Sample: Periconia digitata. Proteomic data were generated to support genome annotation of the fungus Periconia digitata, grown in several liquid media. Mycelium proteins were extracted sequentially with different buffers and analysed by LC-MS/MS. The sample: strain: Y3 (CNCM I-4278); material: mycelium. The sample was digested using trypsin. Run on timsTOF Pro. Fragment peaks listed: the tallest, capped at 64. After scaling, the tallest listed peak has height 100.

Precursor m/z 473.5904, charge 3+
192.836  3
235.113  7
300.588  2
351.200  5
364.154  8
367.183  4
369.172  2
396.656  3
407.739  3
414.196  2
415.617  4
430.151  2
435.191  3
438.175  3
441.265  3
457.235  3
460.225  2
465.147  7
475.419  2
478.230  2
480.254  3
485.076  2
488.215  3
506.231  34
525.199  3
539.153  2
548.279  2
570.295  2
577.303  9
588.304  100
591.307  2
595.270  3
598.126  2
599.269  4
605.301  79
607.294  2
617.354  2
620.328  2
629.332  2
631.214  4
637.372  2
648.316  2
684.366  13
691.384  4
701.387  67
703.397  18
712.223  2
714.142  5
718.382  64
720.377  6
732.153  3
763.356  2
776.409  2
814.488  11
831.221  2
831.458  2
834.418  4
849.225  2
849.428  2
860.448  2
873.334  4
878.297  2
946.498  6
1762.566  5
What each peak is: y(5) at 588.304 | y(6) at 701.387 | y(6)++ at 351.200 | y(7) at 814.488 | y(7)++ at 407.739 | b(2) at 235.113 | b(3) at 364.154 | b(4) at 435.191 | b(5) at 506.231 | b(6) at 605.301 | b(7) at 718.382 | b(8) at 831.458 | b(9) at 946.498 | y(5)-H2O at 570.295 | y(6)-NH3 at 684.366 | b(5)-H2O at 488.215 | a(6) at 577.303 | IDNA internal at 414.196 | VLID internal at 441.265
Proposed sequence: PHEAAVLIDNAIR
ID confidence: almost certain
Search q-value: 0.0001
Protein: Pyruvate decarboxylase (PDIGIT_LOCUS11556, A0A9W4UQC2)
Measured neutral mass: 1417.749 Da
Residues whose order the peaks leave open: P1-H2, N10-R13